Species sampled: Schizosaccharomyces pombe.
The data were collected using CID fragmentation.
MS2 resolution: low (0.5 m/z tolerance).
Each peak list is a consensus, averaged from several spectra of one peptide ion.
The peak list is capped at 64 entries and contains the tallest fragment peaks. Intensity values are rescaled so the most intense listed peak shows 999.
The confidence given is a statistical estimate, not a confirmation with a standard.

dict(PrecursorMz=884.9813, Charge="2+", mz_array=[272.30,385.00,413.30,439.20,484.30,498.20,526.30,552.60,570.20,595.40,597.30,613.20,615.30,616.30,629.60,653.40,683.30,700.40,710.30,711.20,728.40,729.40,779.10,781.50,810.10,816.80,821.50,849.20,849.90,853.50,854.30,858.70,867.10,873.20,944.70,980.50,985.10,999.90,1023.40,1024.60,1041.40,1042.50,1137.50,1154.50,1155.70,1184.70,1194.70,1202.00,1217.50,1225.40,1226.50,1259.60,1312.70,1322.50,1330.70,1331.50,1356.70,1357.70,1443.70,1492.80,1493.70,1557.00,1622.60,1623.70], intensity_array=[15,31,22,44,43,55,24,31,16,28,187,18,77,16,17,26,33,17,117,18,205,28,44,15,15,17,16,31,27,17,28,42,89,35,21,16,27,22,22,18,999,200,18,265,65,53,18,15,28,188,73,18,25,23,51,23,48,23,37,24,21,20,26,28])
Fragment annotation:
- 439.20: y3
- 653.40: y5
- 1041.40: y8
- 1154.50: y9
- 1356.70: y11
- 1443.70: y12
- 779.10: y13²⁺
- 413.30: b4
- 615.30: b6
- 728.40: b7
- 1217.50: b11
- 1330.70: b12
- 1023.40: y8-H2O
- 526.30: b5-H2O
- 597.30: b6-H2O
- 710.30: b7-H2O
- 1312.70: b12-H2O
- 616.30: b6 13C
- 711.20: b7-H2O 13C
- 729.40: b7 13C
- 1024.60: y8-H2O 13C
- 1042.50: y8 13C
- 1155.70: y9 13C
- 1331.50: b12 13C
- 1357.70: y11 13C
Proposed sequence: LVLSMALPYQTIYEK
Conf.: almost certain, 99%
Modified residues: none; Monoisotopic mass: 1767.9481 Da; Source protein: ATP synthase subunit delta, mitochondrial (atp16, Q9P6R6); Species: Schizosaccharomyces pombe; Order taken from the database: L1-V2, M5-A6, P8-Q10, Y13-K15